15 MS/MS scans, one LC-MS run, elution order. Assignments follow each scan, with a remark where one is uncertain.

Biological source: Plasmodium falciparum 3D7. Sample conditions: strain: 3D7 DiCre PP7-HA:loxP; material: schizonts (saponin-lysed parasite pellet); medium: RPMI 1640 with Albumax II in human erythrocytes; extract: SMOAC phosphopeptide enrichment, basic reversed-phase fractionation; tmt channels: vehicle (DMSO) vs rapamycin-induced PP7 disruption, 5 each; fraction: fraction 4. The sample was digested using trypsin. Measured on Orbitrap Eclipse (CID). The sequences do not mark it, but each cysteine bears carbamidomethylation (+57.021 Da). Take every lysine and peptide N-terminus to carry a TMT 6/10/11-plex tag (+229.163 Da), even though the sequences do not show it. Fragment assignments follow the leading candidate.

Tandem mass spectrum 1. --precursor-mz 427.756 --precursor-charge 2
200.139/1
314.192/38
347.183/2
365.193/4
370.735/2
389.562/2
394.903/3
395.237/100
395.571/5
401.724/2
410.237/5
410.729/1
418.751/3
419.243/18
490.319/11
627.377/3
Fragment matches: -
Proposed peptide: no peptide assigned

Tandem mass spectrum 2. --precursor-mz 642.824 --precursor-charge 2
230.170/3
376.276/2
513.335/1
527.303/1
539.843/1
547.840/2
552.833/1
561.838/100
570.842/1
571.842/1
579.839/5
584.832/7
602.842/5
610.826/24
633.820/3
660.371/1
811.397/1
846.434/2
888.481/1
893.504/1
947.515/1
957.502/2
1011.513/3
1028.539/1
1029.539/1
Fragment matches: -
Proposed peptide: no reliable match

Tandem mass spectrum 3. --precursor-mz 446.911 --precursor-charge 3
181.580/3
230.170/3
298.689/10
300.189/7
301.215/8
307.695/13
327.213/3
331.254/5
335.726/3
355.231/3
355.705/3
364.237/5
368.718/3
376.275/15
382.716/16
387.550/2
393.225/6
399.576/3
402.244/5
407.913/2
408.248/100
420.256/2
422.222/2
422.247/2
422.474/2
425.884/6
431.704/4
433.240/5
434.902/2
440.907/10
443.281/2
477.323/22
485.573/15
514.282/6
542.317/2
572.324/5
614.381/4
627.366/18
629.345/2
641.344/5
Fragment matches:
mz,ion
230.170,tag ion
298.689,y3-H2O++
307.695,y3++
355.231,y4-H2O++
364.237,y4++
376.275,y1
382.716,b5-H3PO4++
431.704,b5++
433.240,b6-H3PO4++
440.907,prec-H2O+++
477.323,y2
514.282,b3-H3PO4
614.381,y3
627.366,b4-H3PO4
Proposed peptide: T[Phospho]NSIHTK 0.35 / TNS[Phospho]IHTK 0.30
Positional isomers that this scan does not fully resolve.

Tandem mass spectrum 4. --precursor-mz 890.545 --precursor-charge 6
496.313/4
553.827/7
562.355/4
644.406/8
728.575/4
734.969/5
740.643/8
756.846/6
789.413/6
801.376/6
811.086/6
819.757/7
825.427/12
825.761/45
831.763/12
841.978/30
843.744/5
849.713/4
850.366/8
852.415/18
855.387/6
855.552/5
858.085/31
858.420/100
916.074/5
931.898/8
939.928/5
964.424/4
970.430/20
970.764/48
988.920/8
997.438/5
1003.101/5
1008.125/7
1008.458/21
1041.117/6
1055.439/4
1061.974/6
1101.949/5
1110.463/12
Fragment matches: -
Proposed peptide: not identified

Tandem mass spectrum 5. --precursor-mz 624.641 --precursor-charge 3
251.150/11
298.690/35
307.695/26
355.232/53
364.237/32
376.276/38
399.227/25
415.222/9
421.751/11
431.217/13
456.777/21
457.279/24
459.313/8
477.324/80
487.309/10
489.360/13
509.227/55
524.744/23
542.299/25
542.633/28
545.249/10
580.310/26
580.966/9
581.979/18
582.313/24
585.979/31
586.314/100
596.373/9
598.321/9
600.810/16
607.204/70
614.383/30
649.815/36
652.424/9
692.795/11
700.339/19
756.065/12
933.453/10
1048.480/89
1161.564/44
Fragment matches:
mz,ion
355.232,y4-H2O++
364.237,y4++
376.276,y1
421.751,y5++
489.360,y2
Proposed peptide: DAS[Phospho]HFYDTHIK 0.30 / DASHFY[Phospho]DTHIK 0.10
Positional isomers that this scan does not fully resolve.

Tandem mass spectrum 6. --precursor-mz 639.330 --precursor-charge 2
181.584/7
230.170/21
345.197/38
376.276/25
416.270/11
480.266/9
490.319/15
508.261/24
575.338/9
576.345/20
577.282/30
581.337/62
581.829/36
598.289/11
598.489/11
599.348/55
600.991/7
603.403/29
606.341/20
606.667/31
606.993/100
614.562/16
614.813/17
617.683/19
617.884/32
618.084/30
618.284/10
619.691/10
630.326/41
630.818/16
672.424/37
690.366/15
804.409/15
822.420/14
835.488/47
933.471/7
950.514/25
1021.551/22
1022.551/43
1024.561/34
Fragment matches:
mz,ion
230.170,tag ion
345.197,b1
376.276,y1
416.270,y2-NH3
480.266,a2
508.261,b2
630.326,prec-H2O++
630.818,prec-NH3++
672.424,y5-H3PO4
804.409,b6-H3PO4
835.488,y6-H3PO4
933.471,y6
Proposed peptide: DYGT[Phospho]VGK 0.40

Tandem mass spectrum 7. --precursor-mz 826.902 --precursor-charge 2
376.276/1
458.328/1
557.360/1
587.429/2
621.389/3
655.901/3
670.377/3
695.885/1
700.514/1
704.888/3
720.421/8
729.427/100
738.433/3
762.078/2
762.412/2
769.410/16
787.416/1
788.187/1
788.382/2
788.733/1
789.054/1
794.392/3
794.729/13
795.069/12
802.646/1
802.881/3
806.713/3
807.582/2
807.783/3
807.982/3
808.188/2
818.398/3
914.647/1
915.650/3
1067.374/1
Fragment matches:
mz,ion
587.429,b1
700.514,b2
818.398,prec-NH3++
914.647,b4
Proposed peptide: KLTIS[Phospho]EQS[Phospho]E 0.40

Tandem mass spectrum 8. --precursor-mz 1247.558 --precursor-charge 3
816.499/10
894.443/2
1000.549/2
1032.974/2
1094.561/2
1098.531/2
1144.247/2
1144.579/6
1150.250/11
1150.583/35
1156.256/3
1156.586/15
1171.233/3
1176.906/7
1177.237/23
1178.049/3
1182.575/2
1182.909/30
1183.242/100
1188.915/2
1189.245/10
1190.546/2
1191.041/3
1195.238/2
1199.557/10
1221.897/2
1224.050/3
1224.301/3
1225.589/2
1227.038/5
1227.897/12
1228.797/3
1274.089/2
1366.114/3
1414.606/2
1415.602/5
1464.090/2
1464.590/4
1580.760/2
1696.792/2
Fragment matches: -
Proposed peptide: none found

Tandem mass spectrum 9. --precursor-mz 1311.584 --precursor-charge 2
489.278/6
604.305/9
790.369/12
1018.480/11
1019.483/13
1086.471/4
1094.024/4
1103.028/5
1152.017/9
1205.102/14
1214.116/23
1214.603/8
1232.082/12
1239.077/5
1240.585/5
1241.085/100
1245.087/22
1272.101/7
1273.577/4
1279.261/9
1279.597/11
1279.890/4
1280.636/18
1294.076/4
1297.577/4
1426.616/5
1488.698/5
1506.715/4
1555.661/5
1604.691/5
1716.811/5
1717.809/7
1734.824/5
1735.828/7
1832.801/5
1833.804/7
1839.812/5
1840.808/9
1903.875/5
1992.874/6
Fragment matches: -
Proposed peptide: none found

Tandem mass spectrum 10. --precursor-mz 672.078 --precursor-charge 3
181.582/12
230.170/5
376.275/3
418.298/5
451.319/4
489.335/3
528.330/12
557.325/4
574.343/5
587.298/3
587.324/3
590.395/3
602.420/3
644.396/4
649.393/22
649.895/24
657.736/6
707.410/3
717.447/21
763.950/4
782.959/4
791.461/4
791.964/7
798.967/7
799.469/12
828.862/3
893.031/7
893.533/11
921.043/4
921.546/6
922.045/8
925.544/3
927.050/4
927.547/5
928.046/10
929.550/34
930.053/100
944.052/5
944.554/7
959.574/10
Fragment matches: -
Proposed peptide: none found

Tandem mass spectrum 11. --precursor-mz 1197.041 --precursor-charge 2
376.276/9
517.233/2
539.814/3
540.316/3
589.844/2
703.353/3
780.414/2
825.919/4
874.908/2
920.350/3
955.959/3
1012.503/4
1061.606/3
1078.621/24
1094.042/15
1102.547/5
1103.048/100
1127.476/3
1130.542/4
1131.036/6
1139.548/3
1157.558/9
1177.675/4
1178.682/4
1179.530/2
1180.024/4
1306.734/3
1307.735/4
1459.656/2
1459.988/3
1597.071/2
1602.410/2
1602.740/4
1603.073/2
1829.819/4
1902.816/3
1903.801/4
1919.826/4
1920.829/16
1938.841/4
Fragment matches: -
Proposed peptide: none found

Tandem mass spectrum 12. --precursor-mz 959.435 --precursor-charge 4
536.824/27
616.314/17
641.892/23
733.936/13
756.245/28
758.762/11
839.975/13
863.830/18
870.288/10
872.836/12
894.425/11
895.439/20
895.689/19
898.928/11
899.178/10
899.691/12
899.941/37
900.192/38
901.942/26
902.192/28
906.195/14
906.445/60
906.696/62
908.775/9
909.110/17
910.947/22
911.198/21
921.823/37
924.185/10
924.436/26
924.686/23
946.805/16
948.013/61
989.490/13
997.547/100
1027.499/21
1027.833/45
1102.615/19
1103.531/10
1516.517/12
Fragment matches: -
Proposed peptide: not identified

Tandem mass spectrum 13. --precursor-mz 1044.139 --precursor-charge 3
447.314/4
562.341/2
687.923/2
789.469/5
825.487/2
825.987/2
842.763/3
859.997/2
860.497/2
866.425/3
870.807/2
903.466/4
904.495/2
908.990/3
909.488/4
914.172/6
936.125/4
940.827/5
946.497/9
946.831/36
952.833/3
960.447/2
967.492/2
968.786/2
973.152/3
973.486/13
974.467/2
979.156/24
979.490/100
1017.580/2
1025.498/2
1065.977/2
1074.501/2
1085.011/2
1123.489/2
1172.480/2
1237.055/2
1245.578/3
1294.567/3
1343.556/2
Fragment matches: -
Proposed peptide: not identified

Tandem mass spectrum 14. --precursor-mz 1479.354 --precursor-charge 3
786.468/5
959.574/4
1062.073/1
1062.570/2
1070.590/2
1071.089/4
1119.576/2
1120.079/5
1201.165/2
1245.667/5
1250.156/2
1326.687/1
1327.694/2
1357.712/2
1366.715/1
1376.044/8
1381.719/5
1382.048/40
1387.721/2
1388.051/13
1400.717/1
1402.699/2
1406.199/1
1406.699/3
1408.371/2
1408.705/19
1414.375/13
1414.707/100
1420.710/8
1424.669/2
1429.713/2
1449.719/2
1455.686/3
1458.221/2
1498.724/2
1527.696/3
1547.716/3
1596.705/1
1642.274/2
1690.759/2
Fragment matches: -
Proposed peptide: unidentified

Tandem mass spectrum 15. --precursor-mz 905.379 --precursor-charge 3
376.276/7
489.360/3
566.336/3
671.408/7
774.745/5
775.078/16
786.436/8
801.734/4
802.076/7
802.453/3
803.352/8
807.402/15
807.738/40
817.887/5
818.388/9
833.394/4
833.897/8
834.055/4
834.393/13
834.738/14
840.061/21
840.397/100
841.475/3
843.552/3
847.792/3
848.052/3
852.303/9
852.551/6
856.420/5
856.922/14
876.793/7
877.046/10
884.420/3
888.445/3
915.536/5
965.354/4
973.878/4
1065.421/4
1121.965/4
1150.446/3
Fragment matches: -
Proposed peptide: none found